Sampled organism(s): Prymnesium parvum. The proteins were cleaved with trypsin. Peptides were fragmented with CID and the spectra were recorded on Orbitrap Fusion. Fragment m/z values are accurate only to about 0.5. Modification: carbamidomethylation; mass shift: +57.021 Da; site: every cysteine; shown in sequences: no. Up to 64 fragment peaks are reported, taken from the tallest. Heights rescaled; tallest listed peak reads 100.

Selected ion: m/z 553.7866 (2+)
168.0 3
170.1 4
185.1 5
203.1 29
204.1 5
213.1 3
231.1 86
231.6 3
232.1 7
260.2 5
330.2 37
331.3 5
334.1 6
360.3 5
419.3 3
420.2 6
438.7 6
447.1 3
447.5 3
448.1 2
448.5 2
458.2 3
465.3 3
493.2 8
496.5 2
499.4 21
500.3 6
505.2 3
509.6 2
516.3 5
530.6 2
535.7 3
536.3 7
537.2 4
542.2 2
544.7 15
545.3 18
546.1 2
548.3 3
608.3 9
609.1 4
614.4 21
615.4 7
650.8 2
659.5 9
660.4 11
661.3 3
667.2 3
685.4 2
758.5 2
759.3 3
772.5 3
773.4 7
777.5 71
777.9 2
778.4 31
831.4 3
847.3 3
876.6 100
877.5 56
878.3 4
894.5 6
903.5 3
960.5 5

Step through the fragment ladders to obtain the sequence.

Taking the precursor at m/z 553.7866 with its charge of 2+, we get a neutral mass of 1105.559 Da.

Starting from water plus a proton (19.018), the y series reads from the C-terminus:
y2 260.2: +241.2 = possibly K/Q + L/I
y3 331.3: +71.1 = A
y5 499.4: +168.1 = possibly A + P
y6 614.4: +115.0 = D
y7 777.5: +163.1 = Y
y8 876.6: +99.1 = V
Gap between the last y ion and the whole peptide (MH+): 230.0 = possibly D + D, or E + T, or M + V

b series from the N-terminal end, starting value H+ (1.007):
b2 231.1: +230.1 = possibly D + D, or E + T, or M + V
b3 330.2: +99.1 = V
b4 493.2: +163.0 = Y
b5 608.3: +115.1 = D
b? 847.3: +239.0 = a gap that this step does not resolve
b? 960.5: +113.2 = L/I
What remains between the final b ion and the whole peptide (MH+, less water)? 128.1 = K/Q

The steps fix [230.1]VYD[168.1]AL(K/Q), where a mass stands for residues that they leave open. L stands for leucine or isoleucine, which have the same mass.

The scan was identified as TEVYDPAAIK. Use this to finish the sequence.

TE accounts for the 230.1 gap (calc. 230.090).
PA accounts for the 168.1 gap (calc. 168.090).
The peptide's calculated mass is 1105.566 Da.

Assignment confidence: almost certain
Annotation: 203.1: a2+, 213.1: b2-H2O+, 231.1: b2+, 260.2: y2+, 330.2: b3+, 331.3: y3+, 465.3: a4+, 493.2: b4+, 499.4: y5+, 500.3: y5+ isotope, 544.7: precursor-H2O++, 608.3: b5+, 609.1: b5+ isotope, 614.4: y6+, 615.4: y6+ isotope, 777.5: y7+, 847.3: b8+, 876.6: y8+, 877.5: y8+ isotope, 960.5: b9+